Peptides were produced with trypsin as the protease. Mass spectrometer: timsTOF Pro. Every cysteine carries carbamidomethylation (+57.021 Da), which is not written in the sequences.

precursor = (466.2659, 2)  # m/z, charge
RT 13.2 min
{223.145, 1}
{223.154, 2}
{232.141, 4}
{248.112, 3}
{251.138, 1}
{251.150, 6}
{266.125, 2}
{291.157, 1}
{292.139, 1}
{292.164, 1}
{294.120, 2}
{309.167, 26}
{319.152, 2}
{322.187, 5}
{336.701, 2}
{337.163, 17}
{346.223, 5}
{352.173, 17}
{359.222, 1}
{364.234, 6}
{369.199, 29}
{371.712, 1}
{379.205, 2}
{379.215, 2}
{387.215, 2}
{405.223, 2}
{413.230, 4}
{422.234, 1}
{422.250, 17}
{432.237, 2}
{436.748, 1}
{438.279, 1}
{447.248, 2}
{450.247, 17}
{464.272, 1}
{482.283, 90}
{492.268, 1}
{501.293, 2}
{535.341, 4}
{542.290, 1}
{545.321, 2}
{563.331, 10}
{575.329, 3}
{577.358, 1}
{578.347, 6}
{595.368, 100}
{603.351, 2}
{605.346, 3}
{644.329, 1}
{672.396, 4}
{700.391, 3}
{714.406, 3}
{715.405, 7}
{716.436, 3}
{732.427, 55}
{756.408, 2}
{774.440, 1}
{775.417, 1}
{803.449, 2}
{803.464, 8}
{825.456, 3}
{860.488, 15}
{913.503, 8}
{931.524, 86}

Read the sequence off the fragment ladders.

In neutral form, the 2+ precursor at m/z 466.2659 has a mass of 930.517 Da.

Series: y; read from: C-terminus; start: water plus a proton (19.018):
y2 232.141: +213.123 = a gap that fits G + R, or N + V (order open)
y3 369.199: +137.058 = H
y4 482.283: +113.084 = L/I
y5 595.368: +113.085 = L/I
y6 732.427: +137.059 = H
y7 803.464: +71.037 = A
y8 860.488: +57.024 = G
From the final y ion to the whole peptide (MH+): 71.04 = A

From a start of one proton (1.007), the b ions read from the N-terminal end:
b(n) 337.163: +336.156 = a gap that this step does not resolve
b(n) 450.247: +113.084 = L/I
b(n) 563.331: +113.084 = L/I
b(n) 700.391: +137.060 = H
Difference between MH+ less water and the last b ion: 213.12 = a gap that fits G + R, or N + V (order open)

That gives AGAHLLH(213.123 Da); these steps do not settle the rest. Leu and Ile weigh the same, so both are written L.

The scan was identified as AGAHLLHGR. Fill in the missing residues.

Gap 213.123 -> GR (213.123)
Total: 930.515 Da calculated, 930.517 Da from the precursor.

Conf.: 0.99
Ion assignments: 223.154 [int(HL-CO)] | 232.141 [y2] | 251.150 [int(HL)] | 266.125 [int(GAH)] | 309.167 [a4] | 319.152 [b4-H2O] | 322.187 [int(AHL)] | 337.163 [b4] | 352.173 [y3-NH3] | 364.234 [int(HLL)] | 369.199 [y3] | 379.205 [b8 2+] | 422.234 [y8-NH3 2+] | 422.250 [a5] | 432.237 [b5-H2O] | 450.247 [b5] | 464.272 [y4-H2O] | 482.283 [y4] | 501.293 [int(HLLH)] | 545.321 [b6-H2O] | 563.331 [b6] | 578.347 [y5-NH3] | 595.368 [y5] | 672.396 [a7] | 700.391 [b7] | 715.405 [y6-NH3] | 732.427 [y6] | 803.464 [y7] | 860.488 [y8] | 931.524 [precursor]